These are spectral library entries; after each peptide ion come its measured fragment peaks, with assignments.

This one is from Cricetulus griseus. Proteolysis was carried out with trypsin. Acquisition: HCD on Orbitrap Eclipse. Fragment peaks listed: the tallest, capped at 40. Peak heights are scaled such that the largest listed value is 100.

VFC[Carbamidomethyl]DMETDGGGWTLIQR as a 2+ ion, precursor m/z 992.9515
175.12 | 55 y1
181.62 | 12
181.63 | 22
219.15 | 30 a2
247.14 | 23 b2
276.07 | 27 C[Carbamidomethyl]D internal
303.18 | 46 y2
308.11 | 8 FC[Carbamidomethyl] internal
361.25 | 12
407.11 | 20 C[Carbamidomethyl]DM internal
407.18 | 19 b3
416.26 | 31 y3
423.13 | 30 FC[Carbamidomethyl]D internal
505.18 | 13
522.20 | 22 b4
529.35 | 21 y4
536.15 | 13 C[Carbamidomethyl]DME internal
577.25 | 9
630.39 | 27 y5
636.37 | 12
716.27 | 23
730.41 | 12
734.28 | 17
776.37 | 15
815.90 | 14
816.47 | 10 y6
873.49 | 18 y7
930.52 | 17 y8
975.46 | 10
987.54 | 78 y9
1064.50 | 8
1102.57 | 60 y10
1203.61 | 100 y11
1306.67 | 11
1314.64 | 14 y12-H2O
1332.66 | 51 y12
1463.70 | 22 y13
1578.72 | 27 y14
1738.76 | 13 y15
1739.76 | 19 y15 iso1
Estimated confidence: confident, 99%

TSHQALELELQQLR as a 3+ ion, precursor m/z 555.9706
171.08 | 18 b2-H2O
175.12 | 20 y1
197.13 | 10
199.18 | 9
215.14 | 13 LE-CO internal
219.08 | 26
225.12 | 6 LE-H2O internal
233.13 | 8
242.15 | 6 LQ internal
243.13 | 18 LE internal
244.17 | 9
288.20 | 17 y2
305.67 | 11
329.21 | 9 y5^2
384.19 | 9 b7^2
389.18 | 9
416.26 | 38 y3
433.73 | 100
440.73 | 7 b8^2
454.21 | 12 b4
478.27 | 25
503.92 | 7
525.24 | 30 b5
527.30 | 13 y4-NH3
544.32 | 87 y4
589.30 | 9
606.33 | 9
638.33 | 28 b6
657.41 | 91 y5
749.36 | 9 b7-H2O
767.37 | 72 b7
768.44 | 11 y6-H2O
769.39 | 18
786.45 | 63 y6
866.44 | 60
880.45 | 28 b8
886.46 | 18
899.53 | 21 y7
1009.50 | 32 b9
1028.57 | 7 y8
Estimated confidence: confident, 99%